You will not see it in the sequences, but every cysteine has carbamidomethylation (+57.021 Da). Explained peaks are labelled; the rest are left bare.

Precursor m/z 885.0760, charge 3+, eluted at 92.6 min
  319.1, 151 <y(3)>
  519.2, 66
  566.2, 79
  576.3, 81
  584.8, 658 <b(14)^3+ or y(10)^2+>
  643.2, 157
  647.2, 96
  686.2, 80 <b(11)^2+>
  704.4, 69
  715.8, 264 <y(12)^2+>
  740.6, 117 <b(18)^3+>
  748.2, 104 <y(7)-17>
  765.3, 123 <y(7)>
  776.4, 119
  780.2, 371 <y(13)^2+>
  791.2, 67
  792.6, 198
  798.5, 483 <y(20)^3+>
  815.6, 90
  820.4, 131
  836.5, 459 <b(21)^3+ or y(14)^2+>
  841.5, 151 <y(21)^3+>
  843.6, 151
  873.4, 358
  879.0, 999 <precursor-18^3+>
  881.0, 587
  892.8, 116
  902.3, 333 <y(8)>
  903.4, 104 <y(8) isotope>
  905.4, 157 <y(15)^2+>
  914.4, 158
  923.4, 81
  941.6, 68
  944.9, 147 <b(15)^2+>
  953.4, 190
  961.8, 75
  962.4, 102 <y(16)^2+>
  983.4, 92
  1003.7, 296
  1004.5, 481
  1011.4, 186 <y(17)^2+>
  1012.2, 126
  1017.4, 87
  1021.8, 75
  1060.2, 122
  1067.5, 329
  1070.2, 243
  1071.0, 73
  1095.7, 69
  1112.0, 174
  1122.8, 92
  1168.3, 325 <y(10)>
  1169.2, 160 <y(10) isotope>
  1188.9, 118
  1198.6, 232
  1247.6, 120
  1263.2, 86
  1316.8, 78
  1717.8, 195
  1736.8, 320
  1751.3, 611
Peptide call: MEQENVIHIEFDEHHAMEDATK
Confidence: 99%
Modifications: none
Molecular formula: C112H169N31O40S2
Error: +18.0 ppm
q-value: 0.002
From protein: Carbon monoxide dehydrogenase (cdhA1, A0A975BHE3)
Organism: Desulfonema magnum
Measured neutral mass: 2652.206 Da
Order not shown by the fragments: Q3-N5, H8-I9, E13-H14, A16-E18, A20-K22

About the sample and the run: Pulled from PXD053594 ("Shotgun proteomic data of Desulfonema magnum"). Sample organism: Desulfonema magnum str. Montpellier. Sample details: material: cells; medium: phenylacetate; extract: whole-cell lysate, in-solution tryptic digest (shotgun). The peptides come from proteins digested with trypsin. The instrument used was Bruker Daltonics amaZon series. Expect fragment mass errors of up to 0.5 m/z.